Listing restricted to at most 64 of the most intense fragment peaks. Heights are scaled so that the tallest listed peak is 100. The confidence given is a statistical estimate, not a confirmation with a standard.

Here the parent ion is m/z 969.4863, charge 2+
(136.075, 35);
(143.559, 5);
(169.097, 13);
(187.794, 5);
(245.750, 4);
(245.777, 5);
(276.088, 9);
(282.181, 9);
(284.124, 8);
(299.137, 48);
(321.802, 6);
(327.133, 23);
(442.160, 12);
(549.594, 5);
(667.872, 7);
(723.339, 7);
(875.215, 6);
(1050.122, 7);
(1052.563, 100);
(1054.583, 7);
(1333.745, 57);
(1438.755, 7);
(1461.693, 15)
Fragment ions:
y9+: 1052.563
y12+ +PAL: 1333.745
b2+ +YY: 327.133
a2+: 299.137
int. PA: 169.097
int. PAL: 282.181
int. DPA: 284.124
int. YYD: 442.160
immonium Y: 136.075
Possible identities:
  YYYDPALPEVQTHLTK (prob. 0.60)

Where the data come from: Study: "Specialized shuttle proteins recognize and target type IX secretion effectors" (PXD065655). organism=Flavobacterium johnsoniae. The sample: strain: CJ1827 (streptomycin-resistant derivative of ATCC 17061); material: cell lysate; medium: Casitone Yeast Extract (CYE); extract: anti-GFP co-immunoprecipitation after DSSO cross-linking. The peptides result from digestion with trypsin. Mass spectrometer used: Q Exactive Plus. Charge deconvolution was applied to those fragments whose charge was readable.